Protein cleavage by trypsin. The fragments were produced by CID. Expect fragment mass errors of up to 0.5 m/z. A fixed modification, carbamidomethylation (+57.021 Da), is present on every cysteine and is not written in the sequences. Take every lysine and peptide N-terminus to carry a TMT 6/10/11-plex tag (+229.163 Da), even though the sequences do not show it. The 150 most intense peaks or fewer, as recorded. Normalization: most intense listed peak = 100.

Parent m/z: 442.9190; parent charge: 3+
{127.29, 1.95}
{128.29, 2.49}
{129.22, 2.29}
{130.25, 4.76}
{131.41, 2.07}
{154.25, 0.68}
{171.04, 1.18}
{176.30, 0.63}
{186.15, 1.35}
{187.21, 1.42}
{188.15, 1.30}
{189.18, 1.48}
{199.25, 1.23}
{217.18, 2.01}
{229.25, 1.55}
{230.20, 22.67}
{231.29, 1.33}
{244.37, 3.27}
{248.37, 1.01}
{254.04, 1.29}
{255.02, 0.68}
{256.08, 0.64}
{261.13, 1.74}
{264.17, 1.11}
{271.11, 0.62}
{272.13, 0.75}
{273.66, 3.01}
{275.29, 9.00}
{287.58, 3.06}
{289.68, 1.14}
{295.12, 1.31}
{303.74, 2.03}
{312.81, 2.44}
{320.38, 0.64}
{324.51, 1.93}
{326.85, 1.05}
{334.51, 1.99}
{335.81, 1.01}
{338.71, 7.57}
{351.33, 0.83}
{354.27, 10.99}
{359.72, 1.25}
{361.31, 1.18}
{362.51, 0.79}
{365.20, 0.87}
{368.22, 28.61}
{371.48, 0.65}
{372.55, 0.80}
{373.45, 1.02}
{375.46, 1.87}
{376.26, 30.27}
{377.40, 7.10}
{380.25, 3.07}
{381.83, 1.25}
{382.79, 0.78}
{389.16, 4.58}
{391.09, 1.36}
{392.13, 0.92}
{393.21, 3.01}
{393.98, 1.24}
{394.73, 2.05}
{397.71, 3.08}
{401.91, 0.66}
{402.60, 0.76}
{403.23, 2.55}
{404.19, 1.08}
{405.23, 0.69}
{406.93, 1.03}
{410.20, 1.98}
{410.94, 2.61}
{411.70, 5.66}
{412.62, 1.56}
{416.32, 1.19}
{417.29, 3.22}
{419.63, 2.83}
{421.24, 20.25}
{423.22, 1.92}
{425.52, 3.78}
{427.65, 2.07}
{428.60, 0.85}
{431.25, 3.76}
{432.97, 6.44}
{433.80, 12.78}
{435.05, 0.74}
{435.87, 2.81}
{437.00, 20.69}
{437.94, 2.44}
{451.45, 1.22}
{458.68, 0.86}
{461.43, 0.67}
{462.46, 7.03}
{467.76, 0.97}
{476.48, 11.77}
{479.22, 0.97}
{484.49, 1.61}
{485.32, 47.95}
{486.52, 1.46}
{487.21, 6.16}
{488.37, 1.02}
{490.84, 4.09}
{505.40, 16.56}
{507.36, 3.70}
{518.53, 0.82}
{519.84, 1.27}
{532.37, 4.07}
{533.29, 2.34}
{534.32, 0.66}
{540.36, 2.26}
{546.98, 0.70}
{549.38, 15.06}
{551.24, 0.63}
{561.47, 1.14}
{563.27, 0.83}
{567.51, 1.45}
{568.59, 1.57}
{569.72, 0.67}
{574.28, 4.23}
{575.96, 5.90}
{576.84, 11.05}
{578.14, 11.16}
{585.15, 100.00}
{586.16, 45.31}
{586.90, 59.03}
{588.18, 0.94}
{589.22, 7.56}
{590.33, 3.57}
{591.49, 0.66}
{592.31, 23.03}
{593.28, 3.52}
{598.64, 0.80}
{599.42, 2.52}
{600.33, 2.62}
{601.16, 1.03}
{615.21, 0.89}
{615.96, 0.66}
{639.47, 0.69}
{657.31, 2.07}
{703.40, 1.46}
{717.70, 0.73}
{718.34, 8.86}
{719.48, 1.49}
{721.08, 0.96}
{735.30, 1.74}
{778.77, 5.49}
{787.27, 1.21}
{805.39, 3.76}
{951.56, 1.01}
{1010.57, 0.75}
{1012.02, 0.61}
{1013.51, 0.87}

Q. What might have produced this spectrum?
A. YRGESEK
Confidence: confident
Lower-ranked matches: none close

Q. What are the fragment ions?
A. 275.29 = b2++, 368.22 = b4++, 376.26 = y1, 377.40 = y1 M+1, 393.21 = b1, 411.70 = b5++, 437.00 = p-H2O+++, 476.48 = b6++, 505.40 = y2, 532.37 = b2-NH3, 549.38 = b2, 592.31 = y3, 593.28 = y3 M+1, 718.34 = b4-NH3, 719.48 = b4-NH3 M+1

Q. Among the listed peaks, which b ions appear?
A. b1, b2, b4, b5 and b6.

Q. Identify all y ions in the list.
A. y1, y2 and y3.

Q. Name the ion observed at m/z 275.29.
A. For m/z 275.29, the assignment is b2++: the first 2 residues (YR), charge 2+.

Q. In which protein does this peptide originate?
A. Katanin p60 ATPase-containing subunit A-like 1 (KATNAL1, Q9BW62, Homo sapiens), residues 281 to 287; number of other genes with the same peptide: 3.